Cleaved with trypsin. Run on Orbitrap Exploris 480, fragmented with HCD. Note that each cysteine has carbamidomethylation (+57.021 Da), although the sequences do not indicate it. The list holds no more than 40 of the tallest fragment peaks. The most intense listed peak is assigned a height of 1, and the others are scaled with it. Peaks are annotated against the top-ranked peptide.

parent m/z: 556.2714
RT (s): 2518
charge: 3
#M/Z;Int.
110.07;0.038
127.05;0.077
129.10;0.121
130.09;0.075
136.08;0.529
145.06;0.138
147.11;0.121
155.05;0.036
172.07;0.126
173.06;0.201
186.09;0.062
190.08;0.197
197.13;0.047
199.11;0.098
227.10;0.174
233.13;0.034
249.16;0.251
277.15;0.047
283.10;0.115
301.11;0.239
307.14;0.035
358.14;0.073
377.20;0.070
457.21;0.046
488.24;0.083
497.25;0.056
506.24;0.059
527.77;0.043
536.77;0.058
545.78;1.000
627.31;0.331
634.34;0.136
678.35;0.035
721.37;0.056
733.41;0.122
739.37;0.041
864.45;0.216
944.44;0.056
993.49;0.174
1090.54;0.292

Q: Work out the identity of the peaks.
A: 129.10 = y1-H2O+, 130.09 = y1-NH3+, 136.08 = immonium Y, 145.06 = a2+, 147.11 = y1+, 155.05 = b2-H2O+, 173.06 = b2+, 186.09 = int(GQ), 199.11 = int(PE-CO), 227.10 = int(PE), 249.16 = int(LY-CO), 277.15 = int(LY), 283.10 = b3-H2O+, 301.11 = b3+, 358.14 = int(PEM), 377.20 = y3+, 457.21 = int(PEMV), 497.25 = y8++, 506.24 = y4+, 536.77 = y9-H2O++, 545.78 = y9++, 627.31 = y10++, 634.34 = y5+, 733.41 = y6+, 739.37 = y12-NH3++, 864.45 = y7+, 993.49 = y8+, 1090.54 = y9+

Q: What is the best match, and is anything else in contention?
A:
1. DGQLYPEMVKETEK, 99%

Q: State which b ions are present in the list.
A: b2 and b3.

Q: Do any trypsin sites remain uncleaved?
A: Yes, 1; the enzyme did not cut after K10.

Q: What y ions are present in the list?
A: y1, y3, y4, y5, y6, y7, y8, y9 and y10.